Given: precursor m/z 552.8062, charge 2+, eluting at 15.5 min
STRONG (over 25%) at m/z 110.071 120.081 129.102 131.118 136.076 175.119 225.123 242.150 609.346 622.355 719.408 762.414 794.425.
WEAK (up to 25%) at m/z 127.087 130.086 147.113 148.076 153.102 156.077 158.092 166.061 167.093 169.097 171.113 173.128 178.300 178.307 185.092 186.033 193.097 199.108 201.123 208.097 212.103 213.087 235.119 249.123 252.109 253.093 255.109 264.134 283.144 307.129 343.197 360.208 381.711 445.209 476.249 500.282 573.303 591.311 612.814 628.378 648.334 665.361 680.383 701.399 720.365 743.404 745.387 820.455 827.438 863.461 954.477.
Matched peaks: y_1 = 147.113, y_5 = 665.361, y_6 = 762.414, y_6^2 = 381.711, y_7 = 863.461, b_2 = 242.150, b_3 = 343.197, y_1-H2O = 129.102, y_1-NH3 = 130.086, y_5-NH3 = 648.334, y_6-NH3 = 745.387, b_2-NH3 = 225.123, internal PPSY = 445.209, imm Y = 136.076
Ranked matches:
1. LQTPPSYK[+43.0058]K (very likely)
Molecular formula: C50H81N13O15; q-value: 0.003; Precursor neutral mass: 1103.598 Da; Stretches of unproven order: L1-Q2, P5-K8

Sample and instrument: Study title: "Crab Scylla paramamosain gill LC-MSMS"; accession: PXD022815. The sample was obtained from Scylla paramamosain. Gill proteins extracted with 8 M urea and sonication, cleaned up, separated by SDS-PAGE in five fractions, in-gel trypsin digestion, fractions pooled; C18 nanoLC with 194 min gradient on Orbitrap Fusion Lumos, DDA HCD; MaxQuant LFQ. Protease: trypsin. Spectra were recorded on Orbitrap Fusion Lumos using HCD fragmentation.